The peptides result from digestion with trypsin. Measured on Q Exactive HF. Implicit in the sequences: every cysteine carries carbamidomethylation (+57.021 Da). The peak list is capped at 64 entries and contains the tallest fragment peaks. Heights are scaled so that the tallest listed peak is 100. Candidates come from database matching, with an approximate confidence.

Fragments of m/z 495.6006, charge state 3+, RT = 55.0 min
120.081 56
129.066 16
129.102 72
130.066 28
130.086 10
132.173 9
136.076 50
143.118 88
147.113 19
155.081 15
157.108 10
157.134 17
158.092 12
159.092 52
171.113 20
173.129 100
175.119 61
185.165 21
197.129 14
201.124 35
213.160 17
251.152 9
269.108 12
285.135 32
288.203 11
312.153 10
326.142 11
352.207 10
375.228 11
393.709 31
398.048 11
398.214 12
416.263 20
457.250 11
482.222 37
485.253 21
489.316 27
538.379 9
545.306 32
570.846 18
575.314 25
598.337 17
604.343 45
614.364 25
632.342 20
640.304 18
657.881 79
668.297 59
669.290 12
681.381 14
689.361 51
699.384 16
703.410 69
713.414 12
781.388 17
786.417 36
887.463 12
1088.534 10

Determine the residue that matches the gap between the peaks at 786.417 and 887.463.
The two peaks differ by 101.046; this matches threonine (T), residue mass 101.048.

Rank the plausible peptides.
  SLFHITPGSEQIR [confident, 99%]

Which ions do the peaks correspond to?
120.081 imm F; 157.108 y_1-H2O; 158.092 y_1-NH3; 173.129 a_2; 175.119 y_1; 201.124 b_2; 288.203 y_2; 393.709 y_7²⁺; 416.263 y_3; 485.253 b_4; 545.306 y_4; 598.337 b_5; 632.342 y_5; 681.381 b_6-H2O; 689.361 y_6; 699.384 b_6; 786.417 y_7; 887.463 y_8

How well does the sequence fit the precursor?
The calculated m/z is 495.6001, so the error is +1.1 ppm.

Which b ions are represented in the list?
b2, b4, b5 and b6.

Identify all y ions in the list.
y1, y2, y3, y4, y5, y6, y7 and y8.